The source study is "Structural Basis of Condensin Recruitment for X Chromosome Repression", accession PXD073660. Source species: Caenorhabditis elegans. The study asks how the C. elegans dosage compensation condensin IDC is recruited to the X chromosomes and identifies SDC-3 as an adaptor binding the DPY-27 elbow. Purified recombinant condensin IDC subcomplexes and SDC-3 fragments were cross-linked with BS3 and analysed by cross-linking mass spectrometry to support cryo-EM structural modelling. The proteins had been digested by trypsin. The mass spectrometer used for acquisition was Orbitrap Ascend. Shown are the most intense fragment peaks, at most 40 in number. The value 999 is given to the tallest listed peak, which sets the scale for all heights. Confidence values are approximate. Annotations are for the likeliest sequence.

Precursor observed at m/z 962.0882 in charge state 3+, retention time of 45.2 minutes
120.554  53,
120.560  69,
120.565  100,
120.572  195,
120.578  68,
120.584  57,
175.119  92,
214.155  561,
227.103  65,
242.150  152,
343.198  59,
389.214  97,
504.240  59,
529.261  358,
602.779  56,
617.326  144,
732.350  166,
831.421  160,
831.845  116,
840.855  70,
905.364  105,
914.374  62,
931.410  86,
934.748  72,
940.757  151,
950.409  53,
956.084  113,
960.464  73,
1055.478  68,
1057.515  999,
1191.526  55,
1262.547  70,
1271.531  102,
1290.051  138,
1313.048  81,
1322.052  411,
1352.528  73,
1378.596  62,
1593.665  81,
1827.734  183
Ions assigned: 1057.515 = y9; 214.155 = a2; 1322.052 = y23^2+; 529.261 = y9^2+; 1827.734 = b16; 732.350 = y6; 831.421 = y7; 242.150 = b2; 940.757 = p-CH4SO^3+; 617.326 = y5; 1290.051 = y23-CH4SO^2+; 831.845 = b15-H2O^2+; 956.084 = p-H2O^3+; 905.364 = b16-H2O^2+; 1271.531 = y22^2+; 389.214 = y3; 175.119 = y1; 931.410 = b8; 1313.048 = y23-H2O^2+; 1593.665 = b14; 960.464 = y8; 840.855 = b15^2+; 1055.478 = y18^2+; 227.103 = int PE; 1378.596 = y24^2+; 914.374 = b16^2+; 343.198 = b3; 504.240 = y4; 602.779 = y10^2+; 1191.526 = b10
Rank 1: (+57.02)-ALTSDDDRPYADTDSM(+15.99)PEVDLDVDR
Assignment confidence: 80%